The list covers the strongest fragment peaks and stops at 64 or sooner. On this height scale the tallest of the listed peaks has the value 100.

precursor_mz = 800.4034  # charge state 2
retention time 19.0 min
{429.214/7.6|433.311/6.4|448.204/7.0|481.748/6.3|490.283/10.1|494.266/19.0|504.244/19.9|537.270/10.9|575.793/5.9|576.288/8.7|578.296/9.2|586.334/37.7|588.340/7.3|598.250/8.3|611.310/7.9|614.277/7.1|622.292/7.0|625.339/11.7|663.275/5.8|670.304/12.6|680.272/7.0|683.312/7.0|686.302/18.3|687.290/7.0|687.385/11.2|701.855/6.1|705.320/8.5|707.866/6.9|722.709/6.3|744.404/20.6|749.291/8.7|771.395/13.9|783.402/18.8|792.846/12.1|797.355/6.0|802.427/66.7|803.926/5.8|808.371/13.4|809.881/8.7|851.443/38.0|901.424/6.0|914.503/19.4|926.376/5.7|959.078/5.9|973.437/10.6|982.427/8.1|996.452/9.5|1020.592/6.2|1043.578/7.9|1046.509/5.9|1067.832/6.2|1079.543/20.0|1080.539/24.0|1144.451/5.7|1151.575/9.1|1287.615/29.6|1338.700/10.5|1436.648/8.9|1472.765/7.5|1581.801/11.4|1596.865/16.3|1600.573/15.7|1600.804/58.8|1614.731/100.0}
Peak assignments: 586.33: y5; 687.39: y6; 744.40: y7; 914.50: y9; 1287.62: y12; 686.30: b6; 783.40: y8-H2O; 578.30: y11-NH3²⁺; 996.45: b10-H2O
Rank 1: AQLDEELGGTPVQSR
Conf.: 85%
Alternatives: none in contention
Modified residues: none; Calculated monoisotopic mass: 1598.7900 Da; Error: +1.4 ppm; Share of listed intensity explained: 19%; Bond coverage: 5 of 14; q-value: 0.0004; Protein match: Gelsolin (GSN, P06396); Location: 511-525; Termini: one end was not made by the enzyme

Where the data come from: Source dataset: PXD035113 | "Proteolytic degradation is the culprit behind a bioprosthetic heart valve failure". Sample species: Homo sapiens. Enzyme: trypsin. For these measurements the instrument was maXis.